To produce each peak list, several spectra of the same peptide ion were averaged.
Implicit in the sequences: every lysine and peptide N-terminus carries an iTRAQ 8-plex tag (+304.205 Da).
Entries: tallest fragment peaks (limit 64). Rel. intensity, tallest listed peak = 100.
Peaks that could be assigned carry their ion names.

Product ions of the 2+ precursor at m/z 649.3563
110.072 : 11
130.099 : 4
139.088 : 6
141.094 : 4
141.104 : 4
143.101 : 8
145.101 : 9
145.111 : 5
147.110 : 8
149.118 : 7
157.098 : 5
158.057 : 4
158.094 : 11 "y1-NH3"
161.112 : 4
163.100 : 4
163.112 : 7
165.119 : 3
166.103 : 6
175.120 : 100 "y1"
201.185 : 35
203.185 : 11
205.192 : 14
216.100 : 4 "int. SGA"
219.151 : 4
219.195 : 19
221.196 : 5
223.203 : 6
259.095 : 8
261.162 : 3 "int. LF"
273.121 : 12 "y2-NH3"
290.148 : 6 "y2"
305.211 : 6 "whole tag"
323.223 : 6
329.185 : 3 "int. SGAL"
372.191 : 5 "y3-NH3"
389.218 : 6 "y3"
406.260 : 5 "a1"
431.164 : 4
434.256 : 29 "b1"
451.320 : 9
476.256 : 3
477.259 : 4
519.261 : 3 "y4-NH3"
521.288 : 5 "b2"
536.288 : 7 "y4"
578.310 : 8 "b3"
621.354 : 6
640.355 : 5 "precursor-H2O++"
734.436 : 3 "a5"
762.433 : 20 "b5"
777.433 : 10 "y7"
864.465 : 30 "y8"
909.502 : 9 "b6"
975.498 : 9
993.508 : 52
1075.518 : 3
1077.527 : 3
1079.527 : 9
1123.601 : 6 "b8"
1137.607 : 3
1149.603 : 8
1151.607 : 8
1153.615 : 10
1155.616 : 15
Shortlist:
1. ESGALFVDR	99%
Chemical formula: C50[13C]7H92N15[15N]O18
Cleavages seen: 7 of 8
Protein match: Inorganic pyrophosphatase (ppa, P0A7A9)
Position in protein: 36-44

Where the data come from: The sample analysed here came from Escherichia coli. Fragmented by HCD.